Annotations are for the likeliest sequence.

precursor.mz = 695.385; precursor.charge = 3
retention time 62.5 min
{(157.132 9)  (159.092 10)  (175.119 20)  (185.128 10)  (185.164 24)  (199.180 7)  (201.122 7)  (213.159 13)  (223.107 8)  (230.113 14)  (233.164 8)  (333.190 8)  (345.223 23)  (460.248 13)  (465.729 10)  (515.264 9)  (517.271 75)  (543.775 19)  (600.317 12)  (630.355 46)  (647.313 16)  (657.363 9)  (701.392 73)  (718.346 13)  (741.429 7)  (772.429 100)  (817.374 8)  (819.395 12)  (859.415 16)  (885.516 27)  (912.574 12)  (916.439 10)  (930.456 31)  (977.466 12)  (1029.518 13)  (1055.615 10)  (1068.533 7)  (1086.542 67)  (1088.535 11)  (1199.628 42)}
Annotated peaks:
mz,ion
772.43,y8
517.27,y5
701.39,y7
1086.54,b11
630.36,y6
1199.63,b12
930.46,b9
885.52,y9
345.22,y3
175.12,y1
859.42,b8
460.25,y4
1029.52,b10
1055.62,y11
185.13,internal IA
157.13,internal IA-CO
1068.53,b11-H2O
Putative peptide: LPLDSGFEAVGLIAAIGDAVR, probability 65% or LPLDSGFEAVGIIAAIGDAVR, probability 30%
Mass alone cannot separate the I and L versions.
Neutral mass: 2083.133 Da

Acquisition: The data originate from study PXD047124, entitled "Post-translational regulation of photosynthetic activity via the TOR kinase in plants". The analysed material came from Nicotiana benthamiana. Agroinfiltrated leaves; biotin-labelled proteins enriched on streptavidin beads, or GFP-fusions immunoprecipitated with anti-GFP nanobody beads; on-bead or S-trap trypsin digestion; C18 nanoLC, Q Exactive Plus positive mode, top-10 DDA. Recorded for this sample: material: leaf; treatment: biotin labelling; time: 30 min; extract: streptavidin enrichment of biotinylated proteins. The proteins were cleaved with trypsin. The fragments were produced by HCD.